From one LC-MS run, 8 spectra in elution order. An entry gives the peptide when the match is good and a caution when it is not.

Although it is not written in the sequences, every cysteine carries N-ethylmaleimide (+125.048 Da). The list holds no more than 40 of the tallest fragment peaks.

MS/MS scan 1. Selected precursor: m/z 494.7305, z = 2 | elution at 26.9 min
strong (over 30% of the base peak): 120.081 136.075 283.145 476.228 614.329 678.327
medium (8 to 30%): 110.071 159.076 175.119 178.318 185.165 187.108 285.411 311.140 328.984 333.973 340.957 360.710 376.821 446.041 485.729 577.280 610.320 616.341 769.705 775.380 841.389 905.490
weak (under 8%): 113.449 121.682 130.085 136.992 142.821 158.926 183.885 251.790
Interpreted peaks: 120.081 imm F | 136.075 imm Y | 175.119 y1 | 283.145 a2 | 311.140 b2 | 476.228 y4 | 485.729 parent-H2O++ | 577.280 y5 | 614.329 y6-CH4SO | 678.327 y6 | 841.389 y7
Best hit: FYTTPM(+15.99)GR
Match confidence: probable

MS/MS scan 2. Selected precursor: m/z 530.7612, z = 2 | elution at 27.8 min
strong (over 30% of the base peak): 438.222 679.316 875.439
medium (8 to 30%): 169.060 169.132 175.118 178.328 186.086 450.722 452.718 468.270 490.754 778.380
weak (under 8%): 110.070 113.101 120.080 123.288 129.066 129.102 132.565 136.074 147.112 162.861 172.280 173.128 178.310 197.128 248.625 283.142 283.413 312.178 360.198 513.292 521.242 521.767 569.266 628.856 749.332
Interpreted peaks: 120.080 imm F | 169.060 b2-NH3 | 169.132 int PV-CO | 175.118 y1 | 186.086 b2 | 197.128 int PV | 283.142 b3 | 360.198 y3 | 438.222 y8++ | 521.767 parent-H2O++ | 569.266 b6-NH3 | 679.316 y6 | 778.380 y7 | 875.439 y8
Best hit: GQPVGFDGQR
Match confidence: probable

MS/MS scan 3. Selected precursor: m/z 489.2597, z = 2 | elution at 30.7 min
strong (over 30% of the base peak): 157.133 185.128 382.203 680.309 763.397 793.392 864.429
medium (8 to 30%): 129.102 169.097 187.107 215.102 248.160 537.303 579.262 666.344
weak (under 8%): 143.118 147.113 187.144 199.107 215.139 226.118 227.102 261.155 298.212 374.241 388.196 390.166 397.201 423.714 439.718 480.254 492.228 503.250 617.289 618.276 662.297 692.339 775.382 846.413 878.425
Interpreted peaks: 129.102 y1-H2O | 147.113 y1 | 157.133 a2 | 185.128 b2 | 187.144 int LT-CO | 215.139 int LT | 248.160 y2 | 298.212 b3 | 388.196 y7-H2O++ | 397.201 y7++ | 423.714 y8-H2O++ | 480.254 parent-H2O++ | 492.228 y4 | 579.262 y5 | 662.297 y6-H2O | 680.309 y6 | 775.382 y7-H2O | 793.392 y7 | 846.413 y8-H2O | 864.429 y8
Best hit: LALTSDETK
Match confidence: secure

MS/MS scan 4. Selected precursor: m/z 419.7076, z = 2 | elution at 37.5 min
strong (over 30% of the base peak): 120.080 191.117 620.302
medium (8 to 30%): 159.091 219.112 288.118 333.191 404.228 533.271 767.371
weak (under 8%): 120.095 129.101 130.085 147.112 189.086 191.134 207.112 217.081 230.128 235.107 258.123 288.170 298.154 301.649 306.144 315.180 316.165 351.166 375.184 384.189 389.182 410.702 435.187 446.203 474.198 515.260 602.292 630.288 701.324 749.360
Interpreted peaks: 120.080 imm F | 129.101 y1-H2O | 130.085 y1-NH3 | 147.112 y1 | 159.091 imm W | 189.086 int SE-CO | 191.117 a2 | 207.112 int FS-CO | 217.081 int SE | 219.112 b2 | 230.128 int AW-CO | 235.107 int FS | 258.123 int AW | 288.118 int SEA | 301.649 y5-H2O++ | 306.144 b3 | 315.180 y2-H2O | 316.165 y2-NH3 | 333.191 y2 | 375.184 y6-H2O++ | 384.189 y6++ | 404.228 y3 | 410.702 parent-H2O++ | 435.187 b4 | 474.198 int SEAW | 515.260 y4-H2O | 533.271 y4 | 602.292 y5-H2O | 620.302 y5 | 749.360 y6-H2O | 767.371 y6
Best hit: AFSEAWK
Match confidence: secure

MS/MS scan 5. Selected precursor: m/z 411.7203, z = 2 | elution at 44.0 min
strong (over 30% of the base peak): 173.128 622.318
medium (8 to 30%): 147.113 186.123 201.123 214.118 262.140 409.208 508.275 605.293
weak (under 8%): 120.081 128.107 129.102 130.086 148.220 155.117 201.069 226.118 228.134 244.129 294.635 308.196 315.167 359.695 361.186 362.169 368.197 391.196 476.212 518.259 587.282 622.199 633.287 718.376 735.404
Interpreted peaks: 120.081 imm F | 129.102 y1-H2O | 130.086 y1-NH3 | 147.113 y1 | 173.128 a2 | 186.123 int NV-CO | 201.123 b2 | 214.118 int NV | 228.134 int LN | 244.129 y2-H2O | 262.140 y2 | 315.167 b3 | 359.695 y6-NH3++ | 361.186 int NVF | 362.169 int VFD | 391.196 y3-H2O | 409.208 y3 | 476.212 int NVFD | 508.275 y4 | 605.293 y5-NH3 | 622.318 y5 | 718.376 y6-NH3 | 735.404 y6
Best hit: SLNVFDK
Match confidence: secure

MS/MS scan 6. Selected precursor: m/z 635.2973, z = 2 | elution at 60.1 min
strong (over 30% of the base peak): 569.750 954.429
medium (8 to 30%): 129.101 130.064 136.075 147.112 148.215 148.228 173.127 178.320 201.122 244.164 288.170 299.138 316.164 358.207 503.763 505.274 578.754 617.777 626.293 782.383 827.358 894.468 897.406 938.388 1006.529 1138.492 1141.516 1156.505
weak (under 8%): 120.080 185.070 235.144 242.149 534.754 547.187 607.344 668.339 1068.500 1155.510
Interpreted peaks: -
Best hit: no confident match

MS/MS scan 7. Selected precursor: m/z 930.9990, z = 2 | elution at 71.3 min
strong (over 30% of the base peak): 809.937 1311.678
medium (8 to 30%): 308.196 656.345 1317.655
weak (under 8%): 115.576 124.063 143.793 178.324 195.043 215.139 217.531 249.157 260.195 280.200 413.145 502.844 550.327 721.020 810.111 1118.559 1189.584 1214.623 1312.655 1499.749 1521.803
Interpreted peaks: 215.139 a2 | 260.195 y2 | 308.196 int LPP | 550.327 b5 | 656.345 y12++ | 809.937 y15++ | 1214.623 y11 | 1311.678 y12 | 1521.803 y14
Best hit: ELPPLPPTPVQTTDDLK
Match confidence: probable

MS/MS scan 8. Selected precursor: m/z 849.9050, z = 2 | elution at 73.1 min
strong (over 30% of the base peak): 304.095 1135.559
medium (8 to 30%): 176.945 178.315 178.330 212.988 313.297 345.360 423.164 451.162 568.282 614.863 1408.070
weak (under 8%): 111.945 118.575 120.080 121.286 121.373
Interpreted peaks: 120.080 imm F | 304.095 b3 | 451.162 b4 | 568.282 y10++ | 1135.559 y10
Best hit: DMGFIPVEENGIYSK
Match confidence: uncertain

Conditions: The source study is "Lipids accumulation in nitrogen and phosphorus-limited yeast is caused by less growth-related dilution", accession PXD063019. Organisms in this study: Yarrowia lipolytica and Rhodotorula toruloides. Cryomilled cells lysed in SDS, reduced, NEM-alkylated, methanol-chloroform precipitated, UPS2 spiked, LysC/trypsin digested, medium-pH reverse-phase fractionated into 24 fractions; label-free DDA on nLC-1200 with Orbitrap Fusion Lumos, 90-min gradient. Recorded for this sample: strain: IFO0880; material: cells; method: label-free data-dependent acquisition, Orbitrap Fusion Lumos. The proteins underwent trypsin digestion. Fragmentation technique: HCD.